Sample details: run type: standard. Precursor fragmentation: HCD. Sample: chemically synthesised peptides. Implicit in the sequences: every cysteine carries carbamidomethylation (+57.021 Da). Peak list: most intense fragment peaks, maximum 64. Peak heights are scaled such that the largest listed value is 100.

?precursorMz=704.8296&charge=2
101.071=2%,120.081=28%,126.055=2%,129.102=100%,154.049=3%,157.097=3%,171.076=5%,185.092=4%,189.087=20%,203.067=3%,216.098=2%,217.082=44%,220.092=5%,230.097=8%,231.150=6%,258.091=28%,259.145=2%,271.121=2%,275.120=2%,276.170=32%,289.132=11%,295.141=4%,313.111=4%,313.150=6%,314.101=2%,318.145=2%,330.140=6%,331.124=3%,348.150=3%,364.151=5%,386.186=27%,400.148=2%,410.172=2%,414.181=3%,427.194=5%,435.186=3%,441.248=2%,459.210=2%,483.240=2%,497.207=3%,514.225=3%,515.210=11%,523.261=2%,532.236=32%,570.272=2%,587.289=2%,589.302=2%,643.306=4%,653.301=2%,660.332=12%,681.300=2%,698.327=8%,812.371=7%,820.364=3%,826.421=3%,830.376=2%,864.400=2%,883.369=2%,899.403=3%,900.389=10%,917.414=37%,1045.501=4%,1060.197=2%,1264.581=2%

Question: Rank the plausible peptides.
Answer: SEFKPCKPSQNS, 99%

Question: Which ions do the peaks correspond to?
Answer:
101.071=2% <imm Q>,120.081=28% <imm F>,126.055=2% <unknown>,129.102=100% <unknown>,154.049=3% <unknown>,157.097=3% <int(PS-CO)>,171.076=5% <unknown>,185.092=4% <int(PS)>,189.087=20% <a2+>,203.067=3% <y2-NH3+>,216.098=2% <int(SQ)>,217.082=44% <b2+>,220.092=5% <y2+>,230.097=8% <int(PC-CO)>,231.150=6% <unknown>,258.091=28% <int(PC)>,259.145=2% <unknown>,271.121=2% <unknown>,275.120=2% <unknown>,276.170=32% <int(FK)>,289.132=11% <int(CK)>,295.141=4% <int(PSQ-H2O)>,313.111=4% <unknown>,313.150=6% <int(PSQ)>,314.101=2% <unknown>,318.145=2% <unknown>,330.140=6% <y3-H2O+>,331.124=3% <y3-NH3+>,348.150=3% <y3+>,364.151=5% <b3+>,386.186=27% <int(KPC)>,400.148=2% <unknown>,410.172=2% <unknown>,414.181=3% <unknown>,427.194=5% <int(PSQN)>,435.186=3% <y4+>,441.248=2% <int(KPSQ)>,459.210=2% <y8++>,483.240=2% <int(PCKP)>,497.207=3% <unknown>,514.225=3% <y5-H2O+>,515.210=11% <y5-NH3+>,523.261=2% <y9++>,532.236=32% <y5+>,570.272=2% <int(PCKPS)>,587.289=2% <unknown>,589.302=2% <b5+>,643.306=4% <y6-NH3+>,653.301=2% <unknown>,660.332=12% <y6+>,681.300=2% <unknown>,698.327=8% <int(PCKPSQ)>,812.371=7% <unknown>,820.364=3% <y7+>,826.421=3% <unknown>,830.376=2% <unknown>,864.400=2% <unknown>,883.369=2% <unknown>,899.403=3% <y8-H2O+>,900.389=10% <y8-NH3+>,917.414=37% <y8+>,1045.501=4% <y9+>,1060.197=2% <unknown>,1264.581=2% <unknown>

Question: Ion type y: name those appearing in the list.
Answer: y2, y3, y4, y5, y6, y7, y8 and y9.